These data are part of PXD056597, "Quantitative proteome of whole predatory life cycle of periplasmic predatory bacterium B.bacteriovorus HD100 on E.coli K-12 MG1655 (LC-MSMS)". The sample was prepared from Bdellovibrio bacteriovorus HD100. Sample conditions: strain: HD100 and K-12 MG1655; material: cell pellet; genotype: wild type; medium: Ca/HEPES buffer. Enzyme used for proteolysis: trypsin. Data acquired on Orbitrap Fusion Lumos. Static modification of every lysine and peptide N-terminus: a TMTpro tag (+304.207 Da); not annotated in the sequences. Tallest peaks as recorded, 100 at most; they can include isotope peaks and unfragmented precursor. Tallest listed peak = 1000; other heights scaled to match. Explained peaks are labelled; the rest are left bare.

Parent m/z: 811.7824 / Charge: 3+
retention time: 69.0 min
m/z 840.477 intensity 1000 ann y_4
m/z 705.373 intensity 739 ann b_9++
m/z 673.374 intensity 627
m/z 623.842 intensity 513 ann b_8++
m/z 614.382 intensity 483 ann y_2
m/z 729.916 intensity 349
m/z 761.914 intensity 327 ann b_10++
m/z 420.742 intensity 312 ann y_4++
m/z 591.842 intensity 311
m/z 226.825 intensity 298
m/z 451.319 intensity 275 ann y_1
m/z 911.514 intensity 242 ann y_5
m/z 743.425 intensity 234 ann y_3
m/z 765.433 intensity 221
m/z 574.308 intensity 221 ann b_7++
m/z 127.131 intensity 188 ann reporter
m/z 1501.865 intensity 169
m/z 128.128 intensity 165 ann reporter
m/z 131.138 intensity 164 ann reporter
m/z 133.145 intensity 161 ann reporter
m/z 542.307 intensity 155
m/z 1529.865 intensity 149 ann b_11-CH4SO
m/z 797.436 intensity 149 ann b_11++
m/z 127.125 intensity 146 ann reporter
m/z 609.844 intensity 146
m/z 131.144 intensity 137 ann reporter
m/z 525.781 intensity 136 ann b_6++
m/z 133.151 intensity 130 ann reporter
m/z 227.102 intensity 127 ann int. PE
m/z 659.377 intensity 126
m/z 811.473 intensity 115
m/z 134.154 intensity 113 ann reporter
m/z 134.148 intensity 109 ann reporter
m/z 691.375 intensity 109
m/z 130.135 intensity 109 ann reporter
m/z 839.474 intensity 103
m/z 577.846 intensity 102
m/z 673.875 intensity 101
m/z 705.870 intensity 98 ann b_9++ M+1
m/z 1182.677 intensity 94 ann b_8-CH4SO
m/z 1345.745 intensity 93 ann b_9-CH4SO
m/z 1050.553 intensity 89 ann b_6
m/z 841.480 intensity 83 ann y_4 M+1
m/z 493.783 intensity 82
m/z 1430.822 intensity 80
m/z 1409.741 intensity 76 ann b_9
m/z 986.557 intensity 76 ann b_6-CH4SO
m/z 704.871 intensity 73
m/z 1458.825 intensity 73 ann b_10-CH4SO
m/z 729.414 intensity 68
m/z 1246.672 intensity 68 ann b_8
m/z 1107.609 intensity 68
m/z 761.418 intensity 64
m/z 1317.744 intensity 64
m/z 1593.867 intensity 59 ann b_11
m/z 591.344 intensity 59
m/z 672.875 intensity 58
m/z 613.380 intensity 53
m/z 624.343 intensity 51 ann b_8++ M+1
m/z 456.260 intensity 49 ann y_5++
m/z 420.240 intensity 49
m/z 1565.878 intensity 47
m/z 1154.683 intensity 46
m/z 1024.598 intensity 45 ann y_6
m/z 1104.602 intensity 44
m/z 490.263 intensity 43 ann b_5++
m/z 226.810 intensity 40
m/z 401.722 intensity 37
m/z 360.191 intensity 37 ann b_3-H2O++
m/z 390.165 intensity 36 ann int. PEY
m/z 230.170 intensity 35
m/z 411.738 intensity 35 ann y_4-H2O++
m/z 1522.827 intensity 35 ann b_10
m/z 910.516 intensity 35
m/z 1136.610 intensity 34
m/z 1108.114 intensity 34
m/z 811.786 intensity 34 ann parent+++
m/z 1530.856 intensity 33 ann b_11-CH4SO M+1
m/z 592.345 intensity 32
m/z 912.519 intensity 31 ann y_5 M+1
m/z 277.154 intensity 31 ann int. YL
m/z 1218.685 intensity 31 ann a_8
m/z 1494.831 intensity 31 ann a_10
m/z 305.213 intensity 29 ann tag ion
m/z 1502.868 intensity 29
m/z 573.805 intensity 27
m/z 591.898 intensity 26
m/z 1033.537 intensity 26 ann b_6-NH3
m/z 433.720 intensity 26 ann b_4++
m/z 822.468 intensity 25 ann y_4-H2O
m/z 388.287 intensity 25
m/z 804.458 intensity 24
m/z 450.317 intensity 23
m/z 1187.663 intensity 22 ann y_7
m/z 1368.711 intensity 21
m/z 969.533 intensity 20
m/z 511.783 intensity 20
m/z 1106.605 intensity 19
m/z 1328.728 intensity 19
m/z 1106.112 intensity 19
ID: M[+15.9949]REEIAPVYLAPEYK [secure]
Mods: oxidation on M1; Formula: C99[13C]14H179N21[15N]4O31S; Calculated monoisotopic mass: 2432.3271 Da; Precursor error: -0.7 ppm; Cleavages seen: 11 of 14; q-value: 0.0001; From protein: Acetyl-CoA acyltransferase (Bd1835, Q6MM13); Protein's organism: Bdellovibrio bacteriovorus; Precursor neutral mass: 2432.325 Da